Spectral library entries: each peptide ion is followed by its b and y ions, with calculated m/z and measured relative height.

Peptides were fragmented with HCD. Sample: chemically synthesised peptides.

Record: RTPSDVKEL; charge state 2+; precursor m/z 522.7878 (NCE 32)
132.10 / 0.052 (y1)
258.16 / 0.031 (b2)
261.14 / 0.027 (y2)
389.24 / 0.118 (y3)
457.24 / 0.520 (b8^2+)
488.31 / 0.064 (y4)
557.27 / 1.000 (b5)
656.34 / 0.695 (b6)
784.43 / 0.353 (b7)

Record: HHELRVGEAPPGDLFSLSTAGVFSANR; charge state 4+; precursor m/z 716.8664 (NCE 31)
138.07 / 0.018 (b2^2+)
173.09 / 0.038 (b4^3+)
175.12 / 0.197 (y1)
225.12 / 0.021 (b5^3+)
258.15 / 0.051 (b6^3+)
275.13 / 0.143 (b2)
277.15 / 0.023 (b7^3+)
289.16 / 0.029 (y2)
360.20 / 0.094 (y3)
376.20 / 0.029 (b10^3+)
404.17 / 0.023 (b3)
447.23 / 0.242 (y4)
465.90 / 0.109 (b13^3+)
503.59 / 0.053 (b14^3+)
515.26 / 0.125 (b9^2+)
563.79 / 0.081 (b10^2+)
581.63 / 0.156 (b16^3+)
594.30 / 0.522 (y5)
605.31 / 0.026 (y12^2+)
612.32 / 0.027 (b11^2+)
648.33 / 0.038 (b18^3+)
673.35 / 0.060 (b5)
693.37 / 0.199 (y6)
698.34 / 1.000 (b13^2+)
750.39 / 0.938 (y7)
754.88 / 0.970 (b14^2+)
821.42 / 0.388 (y16^2+)
821.43 / 0.388 (y8)
828.42 / 0.296 (b15^2+)
829.44 / 0.147 (b7)
859.43 / 0.050 (b25^3+)
871.93 / 0.207 (b16^2+)
897.45 / 0.045 (b26^3+)
918.47 / 0.061 (y18^2+)
922.47 / 0.197 (y9)
928.48 / 0.052 (b17^2+)
1009.51 / 0.267 (y10)
1029.52 / 0.100 (b9)
1209.61 / 0.055 (b23^2+)
1209.62 / 0.055 (y12)

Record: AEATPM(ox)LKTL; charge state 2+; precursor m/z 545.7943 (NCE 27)
132.10 / 0.067 (y1)
201.09 / 1.000 (b2)
233.15 / 0.199 (y2)
272.12 / 0.391 (b3)
359.71 / 0.356 (y6^2+)
361.24 / 0.125 (y3)
373.17 / 0.380 (b4)
410.24 / 0.091 (y7^2+)
429.72 / 0.008 (b8^2+)
445.75 / 0.031 (y8^2+)
470.22 / 0.004 (b5)
474.33 / 0.068 (y4)
480.25 / 0.056 (b9^2+)
510.28 / 0.025 (y9^2+)
617.26 / 0.019 (b6)
621.36 / 0.033 (y5)
718.42 / 0.992 (y6)
730.34 / 0.042 (b7)
819.46 / 0.221 (y7)
858.44 / 0.033 (b8)
890.50 / 0.460 (y8)
959.49 / 0.042 (b9)
1019.54 / 0.016 (y9)

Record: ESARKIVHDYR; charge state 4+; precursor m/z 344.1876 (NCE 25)
175.12 / 0.350 (y1)
227.11 / 0.073 (y3^2+)
268.15 / 0.033 (y6^3+)
295.64 / 0.364 (y4^2+)
338.18 / 1.000 (y2)
343.20 / 0.044 (b6^2+)
345.17 / 0.243 (y5^2+)
362.88 / 0.194 (y8^3+)
386.56 / 0.356 (y9^3+)
400.54 / 0.052 (b10^3+)
401.71 / 0.141 (y6^2+)
415.57 / 0.884 (y10^3+)
453.21 / 0.717 (y3)
465.76 / 0.087 (y7^2+)
590.27 / 0.247 (y4)
689.34 / 0.093 (y5)

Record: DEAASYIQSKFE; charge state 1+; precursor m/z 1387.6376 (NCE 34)
148.06 / 0.010 (y1)
245.08 / 0.423 (b2)
295.13 / 0.216 (y2)
316.11 / 1.000 (b3)
387.15 / 0.719 (b4)
423.22 / 0.519 (y3)
474.18 / 0.533 (b5)
510.26 / 0.555 (y4)
637.25 / 0.616 (b6)
638.31 / 0.465 (y5)
750.33 / 0.378 (b7)
751.40 / 0.302 (y6)
878.39 / 0.076 (b8)
914.46 / 0.090 (y7)
965.42 / 0.070 (b9)
1001.49 / 0.084 (y8)
1072.53 / 0.045 (y9)
1093.52 / 0.024 (b10)
1143.57 / 0.044 (y10)
1240.58 / 0.206 (b11)
1272.61 / 0.035 (y11)

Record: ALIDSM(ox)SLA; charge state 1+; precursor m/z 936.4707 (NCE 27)
185.13 / 0.151 (b2)
203.14 / 0.006 (y2)
290.17 / 0.040 (y3)
298.21 / 0.102 (b3)
413.24 / 0.200 (b4)
437.21 / 0.207 (y4)
500.27 / 0.266 (b5)
524.24 / 0.185 (y5)
639.27 / 0.102 (y6)
647.31 / 0.320 (b6)
734.34 / 1.000 (b7)
752.35 / 0.150 (y7)
847.42 / 0.364 (b8)
865.43 / 0.017 (y8)

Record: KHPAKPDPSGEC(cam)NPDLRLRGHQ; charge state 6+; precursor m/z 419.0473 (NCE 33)
133.58 / 0.028 (b2^2+)
147.08 / 0.247 (y1)
217.63 / 0.012 (b4^2+)
249.13 / 0.532 (y4^2+)
258.81 / 0.059 (b7^3+)
266.16 / 0.223 (b2)
284.14 / 0.027 (y2)
293.85 / 0.178 (y7^3+)
320.18 / 0.020 (b9^3+)
339.18 / 0.015 (b10^3+)
363.21 / 0.015 (b3)
364.54 / 0.213 (y9^3+)
383.73 / 0.021 (y6^2+)
387.72 / 0.049 (b7^2+)
402.55 / 0.020 (y10^3+)
434.25 / 0.065 (b4)
440.27 / 1.000 (y7^2+)
455.90 / 0.038 (y11^3+)
497.26 / 0.017 (y4)
497.78 / 0.133 (y8^2+)
508.27 / 0.086 (b10^2+)
546.31 / 0.818 (y9^2+)
562.35 / 0.022 (b5)
572.79 / 0.043 (b11^2+)
579.28 / 0.047 (y15^3+)
603.33 / 0.263 (y10^2+)
610.34 / 0.065 (y5)
683.34 / 0.292 (y11^2+)
747.87 / 0.046 (y12^2+)
776.38 / 0.089 (y13^2+)
819.89 / 0.142 (y14^2+)

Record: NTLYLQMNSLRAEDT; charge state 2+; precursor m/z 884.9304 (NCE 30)
120.07 / 0.040 (y1)
216.10 / 1.000 (b2)
235.09 / 0.112 (y2)
329.18 / 0.956 (b3)
364.14 / 0.019 (y3)
435.17 / 0.024 (y4)
492.25 / 0.454 (b4)
582.77 / 0.018 (y10^2+)
591.27 / 0.258 (y5)
605.33 / 0.114 (b5)
639.31 / 0.021 (y11^2+)
667.85 / 0.009 (b11^2+)
704.36 / 0.137 (y6)
733.39 / 0.045 (b6)
791.39 / 0.223 (y7)
864.43 / 0.037 (b7)
905.43 / 0.456 (y8)
1036.47 / 0.643 (y9)
1164.53 / 0.763 (y10)
1178.59 / 0.015 (b10)
1277.62 / 0.743 (y11)
1334.69 / 0.079 (b11)
1405.73 / 0.022 (b12)
1440.68 / 0.608 (y12)
1534.77 / 0.016 (b13)
1553.76 / 0.099 (y13)

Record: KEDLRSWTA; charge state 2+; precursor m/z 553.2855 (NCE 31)
191.10 / 0.216 (y2)
258.14 / 0.064 (b2)
321.68 / 0.008 (b5^2+)
365.20 / 0.015 (b6^2+)
373.17 / 0.112 (b3)
377.18 / 0.015 (y3)
458.24 / 0.157 (b7^2+)
486.26 / 0.089 (b4)
508.76 / 0.305 (b8^2+)
620.32 / 0.104 (y5)
642.36 / 0.057 (b5)
729.39 / 0.036 (b6)
733.40 / 0.589 (y6)
848.43 / 0.813 (y7)
915.47 / 0.113 (b7)
977.47 / 1.000 (y8)
1016.52 / 0.010 (b8)

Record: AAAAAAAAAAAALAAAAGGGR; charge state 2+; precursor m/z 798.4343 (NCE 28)
175.12 / 0.155 (y1)
214.12 / 0.116 (b3)
232.14 / 0.040 (y2)
285.16 / 0.263 (b4)
289.16 / 0.037 (y3)
346.18 / 0.205 (y4)
356.19 / 0.538 (b5)
417.22 / 0.284 (y5)
427.23 / 0.596 (b6)
488.26 / 0.286 (y6)
498.27 / 0.627 (b7)
559.29 / 0.447 (y7)
569.30 / 0.873 (b8)
630.33 / 0.524 (y8)
640.34 / 1.000 (b9)
711.38 / 0.443 (b10)
743.42 / 0.448 (y9)
782.42 / 0.324 (b11)
814.45 / 0.544 (y10)
853.45 / 0.198 (b12)
885.49 / 0.632 (y11)
956.53 / 0.797 (y12)
966.54 / 0.213 (b13)
1027.56 / 0.667 (y13)
1037.57 / 0.152 (b14)
1098.60 / 0.533 (y14)
1169.64 / 0.384 (y15)
1240.68 / 0.350 (y16)
1311.71 / 0.114 (y17)

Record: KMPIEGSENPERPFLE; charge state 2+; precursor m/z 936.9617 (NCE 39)
148.06 / 0.099 (y1)
260.14 / 0.210 (b2)
261.14 / 0.198 (y2)
357.20 / 0.045 (b3)
408.21 / 0.041 (y3)
470.28 / 0.019 (b4)
505.27 / 0.396 (y4)
599.32 / 0.055 (b5)
661.37 / 0.545 (y5)
790.41 / 0.089 (y6)
807.39 / 0.018 (y14^2+)
887.46 / 1.000 (y7)
986.46 / 0.061 (b9)
1001.51 / 0.550 (y8)
1130.55 / 0.184 (y9)
1217.58 / 0.176 (y10)
1274.60 / 0.611 (y11)
1403.64 / 0.258 (y12)